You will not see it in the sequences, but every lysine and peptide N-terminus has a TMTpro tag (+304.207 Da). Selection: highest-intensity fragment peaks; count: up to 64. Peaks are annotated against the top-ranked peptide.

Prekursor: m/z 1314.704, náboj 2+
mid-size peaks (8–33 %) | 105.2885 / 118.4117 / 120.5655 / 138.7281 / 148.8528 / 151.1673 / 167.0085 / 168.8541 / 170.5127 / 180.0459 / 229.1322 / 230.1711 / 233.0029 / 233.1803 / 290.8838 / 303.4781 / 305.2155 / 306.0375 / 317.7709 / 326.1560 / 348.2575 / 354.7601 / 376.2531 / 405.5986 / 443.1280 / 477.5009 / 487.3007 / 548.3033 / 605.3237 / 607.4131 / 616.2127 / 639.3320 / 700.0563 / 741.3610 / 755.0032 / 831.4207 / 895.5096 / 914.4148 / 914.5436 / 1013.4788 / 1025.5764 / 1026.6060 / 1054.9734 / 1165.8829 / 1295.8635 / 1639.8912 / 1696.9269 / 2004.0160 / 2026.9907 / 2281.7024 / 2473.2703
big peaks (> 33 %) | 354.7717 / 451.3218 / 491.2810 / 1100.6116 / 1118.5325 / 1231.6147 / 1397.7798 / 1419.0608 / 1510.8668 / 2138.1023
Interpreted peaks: 487.3007 [y5], 914.5436 [y10], 1100.6116 [y12 +GE], 1397.7798 [y15 +PSI], 1510.8668 [y16 +L], 1696.9269 [y18 +GE], 2138.1023 [y23], 376.2531 [b1 +A], 491.2810 [b2 +D], 548.3033 [b3 +G], 605.3237 [b4 +G], 831.4207 [b6 +PE], 1118.5325 [b9 +TGE], 1231.6147 [b10 +L], 1025.5764 [y11-H2O], 348.2575 [a1], 305.2155 [cleaved tag]
Peptide call: ADGGPETGELPSIGEATAALALAGR
Reliability: secure
Species: Mus musculus; Observed mass: 2627.393 Da; Residues whose order the peaks leave open: P5-E6, G8-E9, P11-I13, G14-E15, A16-L20, A21-R25

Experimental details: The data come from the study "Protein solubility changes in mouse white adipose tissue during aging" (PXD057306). Species of origin: Mus musculus. Experimental condition: run type: fraction series; material: white adipose tissue; fraction: basic pH reverse phase fraction 34. Digestion protease: trypsin. Fragmentation by HCD; spectra measured on Q Exactive HF.